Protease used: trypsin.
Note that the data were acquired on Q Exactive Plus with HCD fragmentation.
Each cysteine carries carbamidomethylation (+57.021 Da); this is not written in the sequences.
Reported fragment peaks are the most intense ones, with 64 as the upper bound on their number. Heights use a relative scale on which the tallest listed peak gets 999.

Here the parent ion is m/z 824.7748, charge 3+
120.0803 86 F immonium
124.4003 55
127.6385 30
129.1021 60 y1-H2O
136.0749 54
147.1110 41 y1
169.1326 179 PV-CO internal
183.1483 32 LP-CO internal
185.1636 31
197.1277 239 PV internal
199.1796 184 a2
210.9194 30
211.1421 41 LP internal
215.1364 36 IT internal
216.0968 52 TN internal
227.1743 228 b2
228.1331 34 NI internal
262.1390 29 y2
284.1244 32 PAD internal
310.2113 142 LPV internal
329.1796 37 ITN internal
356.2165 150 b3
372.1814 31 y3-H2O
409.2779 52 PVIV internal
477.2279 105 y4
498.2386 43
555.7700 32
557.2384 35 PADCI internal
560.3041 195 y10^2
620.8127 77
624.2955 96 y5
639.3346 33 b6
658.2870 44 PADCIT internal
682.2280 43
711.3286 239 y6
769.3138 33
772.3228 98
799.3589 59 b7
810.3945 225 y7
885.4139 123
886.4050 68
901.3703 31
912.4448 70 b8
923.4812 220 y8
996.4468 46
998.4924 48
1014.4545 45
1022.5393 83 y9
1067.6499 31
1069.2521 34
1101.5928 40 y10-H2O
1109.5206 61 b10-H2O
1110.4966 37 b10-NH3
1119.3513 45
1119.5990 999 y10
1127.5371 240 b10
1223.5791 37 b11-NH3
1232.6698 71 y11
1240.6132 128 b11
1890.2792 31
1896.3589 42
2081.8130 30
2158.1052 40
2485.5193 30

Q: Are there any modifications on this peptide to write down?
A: Negative.

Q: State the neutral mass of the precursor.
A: The m/z less the proton mass (1.00728), all multiplied by 3, is 2471.303 Da.

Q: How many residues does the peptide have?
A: 22 amino acid residues.

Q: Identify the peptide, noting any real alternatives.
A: LLEPADCITNILPVIVSFSQDK
Certainty: firm, 99%